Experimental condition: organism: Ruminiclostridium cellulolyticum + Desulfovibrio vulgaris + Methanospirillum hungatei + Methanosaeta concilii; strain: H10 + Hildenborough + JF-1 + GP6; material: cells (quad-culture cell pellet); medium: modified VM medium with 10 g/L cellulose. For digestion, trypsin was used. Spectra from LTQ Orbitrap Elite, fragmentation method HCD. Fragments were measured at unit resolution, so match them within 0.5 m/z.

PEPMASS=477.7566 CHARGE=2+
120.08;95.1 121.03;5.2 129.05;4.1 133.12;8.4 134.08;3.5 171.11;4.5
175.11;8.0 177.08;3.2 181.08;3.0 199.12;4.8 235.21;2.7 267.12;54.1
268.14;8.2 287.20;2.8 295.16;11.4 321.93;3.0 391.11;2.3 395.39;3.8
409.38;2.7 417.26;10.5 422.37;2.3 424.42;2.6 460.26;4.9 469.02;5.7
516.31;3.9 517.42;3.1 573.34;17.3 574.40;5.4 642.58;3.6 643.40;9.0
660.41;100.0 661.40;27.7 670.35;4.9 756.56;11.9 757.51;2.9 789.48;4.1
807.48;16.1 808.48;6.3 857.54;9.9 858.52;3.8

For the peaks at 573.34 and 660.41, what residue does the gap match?
The separation is 87.07, consistent with serine (S) at residue mass 87.03.

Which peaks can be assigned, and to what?
175.11 y1
267.12 a2
295.16 b2
417.26 y3
516.31 y4
573.34 y5
574.40 y5+i
643.40 y6-NH3
660.41 y6
661.40 y6+i
789.48 y7-H2O
807.48 y7
808.48 y7+i

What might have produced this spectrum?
{"FFSGVIER": "firm, 99%"}

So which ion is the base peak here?
m/z 660.41 is due to y6, that is, the last 6 residues (SGVIER), charge 1+.

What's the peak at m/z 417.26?
m/z 417.26 represents y3, namely the last 3 residues (IER), charge 1+.

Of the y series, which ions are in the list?
y1, y3, y4, y5, y6 and y7.

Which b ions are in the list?
b2.